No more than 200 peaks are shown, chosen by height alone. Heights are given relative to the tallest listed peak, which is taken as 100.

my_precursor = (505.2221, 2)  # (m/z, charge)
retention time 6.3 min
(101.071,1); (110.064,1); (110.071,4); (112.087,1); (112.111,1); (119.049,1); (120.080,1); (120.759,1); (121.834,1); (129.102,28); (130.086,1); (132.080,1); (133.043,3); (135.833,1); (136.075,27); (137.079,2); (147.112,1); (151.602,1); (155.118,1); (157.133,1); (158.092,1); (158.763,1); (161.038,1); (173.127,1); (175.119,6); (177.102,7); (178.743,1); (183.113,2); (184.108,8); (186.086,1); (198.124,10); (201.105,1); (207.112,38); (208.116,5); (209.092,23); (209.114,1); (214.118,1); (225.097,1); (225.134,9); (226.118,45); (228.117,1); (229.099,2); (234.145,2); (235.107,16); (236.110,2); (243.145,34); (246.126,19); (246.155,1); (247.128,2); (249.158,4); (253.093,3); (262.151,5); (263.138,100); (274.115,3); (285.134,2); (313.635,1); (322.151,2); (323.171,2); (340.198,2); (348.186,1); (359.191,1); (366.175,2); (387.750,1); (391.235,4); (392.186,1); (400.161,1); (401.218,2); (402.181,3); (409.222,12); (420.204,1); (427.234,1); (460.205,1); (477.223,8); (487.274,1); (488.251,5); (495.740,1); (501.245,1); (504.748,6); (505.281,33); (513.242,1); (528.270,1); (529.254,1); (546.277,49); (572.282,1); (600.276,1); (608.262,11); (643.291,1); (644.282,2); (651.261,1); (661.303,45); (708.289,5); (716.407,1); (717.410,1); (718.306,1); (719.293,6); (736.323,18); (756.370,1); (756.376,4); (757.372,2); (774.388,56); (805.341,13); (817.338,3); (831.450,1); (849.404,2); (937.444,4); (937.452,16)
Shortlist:
1. C[+57.0215]LQMGMNR - 0.90
Modified residues: carbamidomethylation on C1; Intensity explained: 11%; Bond coverage: 6 of 7; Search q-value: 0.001; Residues whose order the peaks leave open: M6-N7
What each peak is: {"246.126": "a2", "736.323": "y6", "608.262": "y5", "477.223": "y4", "719.293": "y6-NH3", "175.119": "y1", "402.181": "b3", "133.043": "a1", "849.404": "y7", "247.128": "a2 iso1", "101.071": "imm(Q)", "112.087": "imm(R-NH3)", "158.092": "y1-NH3", "420.204": "y3"}

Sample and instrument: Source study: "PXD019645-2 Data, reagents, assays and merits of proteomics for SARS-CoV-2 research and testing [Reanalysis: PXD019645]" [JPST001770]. The protein sample was treated with trypsin for digestion. The data come from Orbitrap Fusion Lumos.